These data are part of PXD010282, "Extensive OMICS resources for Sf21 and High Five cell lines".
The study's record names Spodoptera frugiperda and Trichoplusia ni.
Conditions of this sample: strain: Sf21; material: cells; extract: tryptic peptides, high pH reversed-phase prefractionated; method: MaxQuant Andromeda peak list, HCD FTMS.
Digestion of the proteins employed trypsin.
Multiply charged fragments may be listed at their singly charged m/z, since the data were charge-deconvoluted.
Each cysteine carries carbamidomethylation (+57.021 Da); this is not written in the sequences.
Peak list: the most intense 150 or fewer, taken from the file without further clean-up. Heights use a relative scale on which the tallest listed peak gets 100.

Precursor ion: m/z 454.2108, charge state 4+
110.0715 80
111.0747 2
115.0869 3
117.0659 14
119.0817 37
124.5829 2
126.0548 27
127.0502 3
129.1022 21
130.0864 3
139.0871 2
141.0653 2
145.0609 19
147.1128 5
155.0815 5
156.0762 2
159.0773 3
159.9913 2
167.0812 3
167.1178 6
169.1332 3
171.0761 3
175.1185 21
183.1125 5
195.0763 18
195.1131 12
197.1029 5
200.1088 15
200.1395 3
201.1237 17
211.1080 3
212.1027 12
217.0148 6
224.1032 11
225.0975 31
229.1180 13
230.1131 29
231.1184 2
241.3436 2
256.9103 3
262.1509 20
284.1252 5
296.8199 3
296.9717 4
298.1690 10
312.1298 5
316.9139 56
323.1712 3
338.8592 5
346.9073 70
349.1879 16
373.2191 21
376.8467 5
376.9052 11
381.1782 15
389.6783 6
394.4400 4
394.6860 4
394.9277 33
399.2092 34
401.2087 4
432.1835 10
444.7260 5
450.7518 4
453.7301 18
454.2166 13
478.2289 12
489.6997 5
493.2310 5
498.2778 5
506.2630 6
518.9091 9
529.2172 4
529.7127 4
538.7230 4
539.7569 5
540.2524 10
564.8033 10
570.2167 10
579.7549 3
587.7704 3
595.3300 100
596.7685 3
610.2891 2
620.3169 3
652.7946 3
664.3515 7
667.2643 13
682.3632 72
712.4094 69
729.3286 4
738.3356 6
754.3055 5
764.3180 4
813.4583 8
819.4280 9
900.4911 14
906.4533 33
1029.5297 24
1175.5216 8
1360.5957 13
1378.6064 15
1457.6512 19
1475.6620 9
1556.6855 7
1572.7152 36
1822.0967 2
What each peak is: 110.0715 = H immonium; 111.0747 = H immonium 13C; 117.0659 = a2; 127.0502 = b2-H2O; 145.0609 = b2; 155.0815 = internal PG; 167.1178 = internal PP-CO; 175.1185 = y1; 195.1131 = internal PP; 197.1029 = internal SH-CO; 200.1088 = y3++; 224.1032 = b3-H2O; 225.0975 = internal SH; 262.1509 = y2; 284.1252 = internal PGE; 298.1690 = y5++; 312.1298 = internal SHS; 349.1879 = internal PPPG; 381.1782 = internal PPGE; 399.2092 = y3; 401.2087 = y7-H2O++; 444.7260 = y8-H2O++; 478.2289 = internal PPPGE; 498.2778 = y4; 539.7569 = y10++; 570.2167 = internal PGENGD; 587.7704 = y11-H2O++; 595.3300 = y5; 664.3515 = y6-H2O; 682.3632 = y6; 729.3286 = y14-H2O++; 738.3356 = y14++; 819.4280 = y7; 906.4533 = y8; 1175.5216 = y11-NH3; 1360.5957 = y13-H2O; 1378.6064 = y13; 1457.6512 = y14-H2O; 1475.6620 = y14; 1572.7152 = y15
Rank 1: GSPPPGENGDSHSPVHSR - 0.99
Modifications: none
Chemical formula: C74H112N26O28
Calculated mass: 1812.8139 Da
Share of listed intensity explained: 49%
Precursor neutral mass: 1812.814 Da
Stretches of unproven order: G1-S2, G6-N8, G9-D10